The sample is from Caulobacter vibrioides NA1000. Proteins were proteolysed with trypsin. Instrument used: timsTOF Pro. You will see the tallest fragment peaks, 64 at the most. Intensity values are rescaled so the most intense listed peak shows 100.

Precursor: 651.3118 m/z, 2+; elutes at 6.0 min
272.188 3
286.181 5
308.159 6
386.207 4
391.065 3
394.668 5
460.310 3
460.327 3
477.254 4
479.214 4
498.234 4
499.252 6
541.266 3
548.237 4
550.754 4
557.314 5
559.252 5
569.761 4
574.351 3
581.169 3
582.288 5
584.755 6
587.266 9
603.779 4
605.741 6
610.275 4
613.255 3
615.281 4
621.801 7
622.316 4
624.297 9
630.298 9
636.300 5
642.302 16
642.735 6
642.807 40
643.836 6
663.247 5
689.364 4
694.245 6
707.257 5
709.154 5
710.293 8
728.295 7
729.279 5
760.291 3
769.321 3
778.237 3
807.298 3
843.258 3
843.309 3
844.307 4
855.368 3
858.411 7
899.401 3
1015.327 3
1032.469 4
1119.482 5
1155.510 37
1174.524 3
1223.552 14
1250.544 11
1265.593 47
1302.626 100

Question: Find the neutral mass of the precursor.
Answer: (m/z − 1.00728) × 2 = 1300.609 Da.

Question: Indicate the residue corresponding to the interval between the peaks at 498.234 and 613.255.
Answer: The peaks are 115.021 apart, matching aspartate (D) with residue mass 115.027.

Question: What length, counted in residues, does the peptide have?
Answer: 10 residues in total.

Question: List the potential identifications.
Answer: RPDEDDDRRK
Reliability: 0.99

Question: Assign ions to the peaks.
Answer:
mz,ion
574.351,y4
689.364,y5
498.234,b4
613.255,b5
728.295,b6
843.309,b7
1155.510,b9
557.314,y4-NH3
642.302,parent-H2O^2+
642.807,parent-NH3^2+

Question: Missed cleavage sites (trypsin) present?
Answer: The chain stayed uncut after R8 and R9, which makes 2.

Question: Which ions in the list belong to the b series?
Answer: b4, b5, b6, b7 and b9.

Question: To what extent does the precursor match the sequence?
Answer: From the calculated m/z, 651.3133, an error of -2.3 ppm follows.